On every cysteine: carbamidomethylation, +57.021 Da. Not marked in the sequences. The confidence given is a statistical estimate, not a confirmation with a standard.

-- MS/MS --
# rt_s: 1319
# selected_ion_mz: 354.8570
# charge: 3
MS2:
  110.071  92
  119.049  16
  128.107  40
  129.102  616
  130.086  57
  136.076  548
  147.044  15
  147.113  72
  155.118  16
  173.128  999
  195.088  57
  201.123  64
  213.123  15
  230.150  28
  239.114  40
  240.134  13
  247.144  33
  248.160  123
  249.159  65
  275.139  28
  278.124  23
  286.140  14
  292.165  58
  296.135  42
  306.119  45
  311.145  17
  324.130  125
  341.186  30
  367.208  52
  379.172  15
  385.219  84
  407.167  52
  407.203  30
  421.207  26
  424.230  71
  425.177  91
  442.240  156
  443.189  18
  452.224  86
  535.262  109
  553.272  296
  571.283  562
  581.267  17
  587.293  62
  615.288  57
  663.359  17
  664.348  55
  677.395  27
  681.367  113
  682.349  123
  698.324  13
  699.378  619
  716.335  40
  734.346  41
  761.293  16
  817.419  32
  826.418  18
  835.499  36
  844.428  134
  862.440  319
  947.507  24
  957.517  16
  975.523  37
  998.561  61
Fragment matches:
- y1+ +K, 147.113
- y2+ +T, 248.160
- y3+ +H, 385.219
- y4+ +G, 442.240
- y5+ +E, 571.283
- y6+ +K, 699.378
- y7+ +Y, 862.440
- y8+ +L, 975.523
- b2+ +SL, 201.123
- y1-H2O+, 129.102
- y1-NH3+, 130.086
- y2-H2O+, 230.150
- y3-H2O+, 367.208
- y4-H2O+, 424.230
- y5-H2O+, 553.272
- y6-H2O+, 681.367
- y6-NH3+, 682.349
- y6-H2O++, 341.186
- y7-H2O+, 844.428
- y8-H2O+, 957.517
- a2+, 173.128
- int. GH, 195.088
- int. HT, 239.114
- int. GHT-H2O, 278.124
- int. YK, 292.165
- int. GHT, 296.135
- int. EGH-H2O, 306.119
- int. EGH, 324.130
- int. YKE, 421.207
- int. EGHT, 425.177
- int. KEGH, 452.224
- Imm-H, 110.071
- Imm-Y, 136.076
Top hit: SLYKEGHTK
Confidence in the match: very high, 99%
Modified residues: none | Molecular formula: C47H75N13O15 | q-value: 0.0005 | Protein match: Chromodomain-helicase-DNA-binding protein 3 (CHD3, Q12873) | Organism: Homo sapiens

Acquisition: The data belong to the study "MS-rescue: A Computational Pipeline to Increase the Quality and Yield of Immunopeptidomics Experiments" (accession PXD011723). The sample was taken from Homo sapiens. The peptides went into the measurement without being digested by a protease. MS used: Orbitrap Fusion Lumos.